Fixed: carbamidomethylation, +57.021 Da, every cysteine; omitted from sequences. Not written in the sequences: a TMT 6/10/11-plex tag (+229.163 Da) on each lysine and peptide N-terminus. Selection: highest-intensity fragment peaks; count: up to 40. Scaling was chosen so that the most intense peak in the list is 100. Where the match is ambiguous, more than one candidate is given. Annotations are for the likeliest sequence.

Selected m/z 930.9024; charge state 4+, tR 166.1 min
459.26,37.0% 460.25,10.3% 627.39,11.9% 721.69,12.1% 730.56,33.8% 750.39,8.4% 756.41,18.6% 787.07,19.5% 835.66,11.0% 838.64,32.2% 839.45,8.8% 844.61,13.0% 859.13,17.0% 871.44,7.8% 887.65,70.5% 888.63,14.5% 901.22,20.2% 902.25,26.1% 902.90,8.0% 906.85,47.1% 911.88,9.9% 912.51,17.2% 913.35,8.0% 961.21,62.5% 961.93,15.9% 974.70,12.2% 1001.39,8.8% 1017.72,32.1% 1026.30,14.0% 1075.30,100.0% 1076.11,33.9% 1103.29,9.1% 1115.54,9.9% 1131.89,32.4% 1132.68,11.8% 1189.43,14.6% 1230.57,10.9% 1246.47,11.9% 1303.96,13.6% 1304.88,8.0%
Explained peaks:
y16^2+: 1075.30
y13^2+: 887.65
y14^2+: 961.21
prec-H3PO4^4+: 906.85
b3: 459.26
y17^2+: 1131.89
y13-H3PO4^2+: 838.64
y15^2+: 1017.72
b15^2+: 901.22
b13^2+ or y18-H2O^3+: 787.07
b6: 756.41
y12^2+: 859.13
y18^2+: 1189.43
y16-H3PO4^2+ or y24-H2O^3+: 1026.30
y20^2+: 1303.96
b14^2+: 844.61
b16^2+: 974.70
y19^2+: 1246.47
b5: 627.39
b10: 1230.57
b3 isotope: 460.25
b9: 1115.54
y14-H3PO4^2+: 911.88
b7: 871.44
Interpretation: GATPAEDDEDNDIDLFGS(+79.97)DEEEEDKEAAR
Match probability: 0.70
Alternatives: none
Measured neutral mass: 3719.580 Da

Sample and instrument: The material is from Rattus norvegicus. Recorded for this sample: strain: Han Wistar (RjHan:WI); time: 12 weeks on diet; diet: CDAA and CSAA animals mixed in one TMT plex. Digestion: trypsin. Spectra from Orbitrap Fusion Lumos, fragmentation method CID. Fragment tolerance: 0.5 m/z.